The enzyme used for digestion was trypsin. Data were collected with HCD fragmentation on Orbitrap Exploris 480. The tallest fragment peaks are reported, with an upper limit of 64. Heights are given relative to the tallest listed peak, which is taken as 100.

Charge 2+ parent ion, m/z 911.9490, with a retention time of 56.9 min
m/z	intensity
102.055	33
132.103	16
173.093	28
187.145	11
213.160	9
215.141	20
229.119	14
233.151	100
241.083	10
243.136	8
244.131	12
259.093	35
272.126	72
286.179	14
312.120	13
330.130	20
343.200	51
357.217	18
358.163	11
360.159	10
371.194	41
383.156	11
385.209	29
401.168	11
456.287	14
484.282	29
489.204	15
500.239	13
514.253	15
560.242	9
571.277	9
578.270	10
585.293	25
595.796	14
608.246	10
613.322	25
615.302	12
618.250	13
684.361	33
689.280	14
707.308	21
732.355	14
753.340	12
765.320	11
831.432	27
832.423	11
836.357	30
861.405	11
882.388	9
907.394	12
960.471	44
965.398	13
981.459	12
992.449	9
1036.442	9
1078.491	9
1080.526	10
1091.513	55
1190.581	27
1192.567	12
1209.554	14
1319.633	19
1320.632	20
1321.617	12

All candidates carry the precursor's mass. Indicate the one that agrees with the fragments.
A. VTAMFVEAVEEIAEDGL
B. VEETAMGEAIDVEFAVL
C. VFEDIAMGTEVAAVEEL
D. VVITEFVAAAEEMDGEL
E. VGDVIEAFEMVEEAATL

E fits best. In terms of matched b and y ions, the counts are 2 for A, 3 for B, 3 for C, 1 for D and 12 for E.

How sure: 0.99
Peak labels: {"102.06": "imm. E", "132.10": "y1+", "173.09": "int. AT", "213.16": "int. VI", "215.14": "y2-H2O+", "229.12": "int. VE", "233.15": "y2+", "241.08": "int. EE-H2O", "243.14": "int. IE", "244.13": "a3+", "259.09": "int. EE", "272.13": "b3+", "286.18": "y3-H2O+", "312.12": "int. EEA-H2O", "330.13": "int. EEA", "343.20": "a4+", "357.22": "y4-H2O+", "358.16": "int. VEE", "360.16": "int. EMV", "371.19": "b4+", "385.21": "int. GDVI", "401.17": "int. EEAA", "456.29": "a5+", "484.28": "b5+", "489.20": "int. EMVE", "613.32": "b6+", "615.30": "y6-H2O+", "684.36": "b7+", "831.43": "b8+", "960.47": "b9+", "1091.51": "b10+", "1190.58": "b11+", "1192.57": "y11-H2O+", "1319.63": "b12+", "1320.63": "b12+ isotope"}